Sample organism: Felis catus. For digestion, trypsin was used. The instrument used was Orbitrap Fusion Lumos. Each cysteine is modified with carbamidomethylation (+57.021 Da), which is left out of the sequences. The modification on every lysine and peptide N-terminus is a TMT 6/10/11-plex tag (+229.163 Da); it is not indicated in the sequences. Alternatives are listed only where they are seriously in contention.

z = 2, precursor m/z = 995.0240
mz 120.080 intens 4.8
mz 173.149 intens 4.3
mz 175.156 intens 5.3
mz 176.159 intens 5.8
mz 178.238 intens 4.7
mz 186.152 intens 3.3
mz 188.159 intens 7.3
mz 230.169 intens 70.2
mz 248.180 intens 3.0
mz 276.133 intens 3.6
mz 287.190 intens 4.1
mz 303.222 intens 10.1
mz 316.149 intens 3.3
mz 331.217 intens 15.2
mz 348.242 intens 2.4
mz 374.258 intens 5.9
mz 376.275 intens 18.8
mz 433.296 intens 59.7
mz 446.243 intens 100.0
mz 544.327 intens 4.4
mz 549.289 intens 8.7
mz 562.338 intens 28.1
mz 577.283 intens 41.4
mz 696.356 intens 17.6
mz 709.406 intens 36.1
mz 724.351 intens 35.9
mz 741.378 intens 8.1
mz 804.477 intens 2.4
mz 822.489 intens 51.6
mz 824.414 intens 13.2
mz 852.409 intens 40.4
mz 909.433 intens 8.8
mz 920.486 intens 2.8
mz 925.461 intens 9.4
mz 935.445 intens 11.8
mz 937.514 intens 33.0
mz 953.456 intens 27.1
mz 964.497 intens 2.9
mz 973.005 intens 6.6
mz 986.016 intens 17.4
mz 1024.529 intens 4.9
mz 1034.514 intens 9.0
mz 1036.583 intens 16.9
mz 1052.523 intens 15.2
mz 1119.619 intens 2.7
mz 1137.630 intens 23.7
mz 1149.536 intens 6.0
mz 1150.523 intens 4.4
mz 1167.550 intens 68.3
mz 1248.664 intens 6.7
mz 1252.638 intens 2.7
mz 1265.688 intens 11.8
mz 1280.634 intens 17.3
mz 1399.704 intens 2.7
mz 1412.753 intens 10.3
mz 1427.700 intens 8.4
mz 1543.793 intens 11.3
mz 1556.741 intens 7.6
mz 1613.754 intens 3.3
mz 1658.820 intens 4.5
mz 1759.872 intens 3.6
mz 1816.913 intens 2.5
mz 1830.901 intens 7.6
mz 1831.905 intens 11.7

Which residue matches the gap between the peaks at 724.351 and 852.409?
The observed gap, 128.058, agrees with the residue mass of glutamine (Q), 128.059.

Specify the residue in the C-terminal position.
Residue: lysine (K).

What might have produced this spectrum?
1. TDMFQTVDLFEGK - 99%

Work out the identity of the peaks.
376.275 = y1; 433.296 = y2; 562.338 = y3; 709.406 = y4; 822.489 = y5; 937.514 = y6; 1036.583 = y7; 1137.630 = y8; 1265.688 = y9; 1412.753 = y10; 1543.793 = y11; 1658.820 = y12; 331.217 = b1; 446.243 = b2; 577.283 = b3; 724.351 = b4; 852.409 = b5; 953.456 = b6; 1052.523 = b7; 1167.550 = b8; 1280.634 = b9; 1427.700 = b10; 1556.741 = b11; 1613.754 = b12; 544.327 = y3-H2O; 804.477 = y5-H2O; 920.486 = y6-NH3; 1119.619 = y8-H2O; 1248.664 = y9-NH3; 935.445 = b6-H2O; 1034.514 = b7-H2O; 1149.536 = b8-H2O; 1150.523 = b8-NH3; 303.222 = a1; 549.289 = a3; 696.356 = a4; 824.414 = a5; 925.461 = a6; 1024.529 = a7; 1252.638 = a9; 1399.704 = a10; 986.016 = precursor-H2O²⁺; 276.133 = internal-FQ; 316.149 = internal-TVD; 120.080 = Imm-F; 230.169 = whole tag

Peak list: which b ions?
b1, b2, b3, b4, b5, b6, b7, b8, b9, b10, b11 and b12.

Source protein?
Transgelin (TAGLN, A0ABI8ADB1), residues 138 to 150.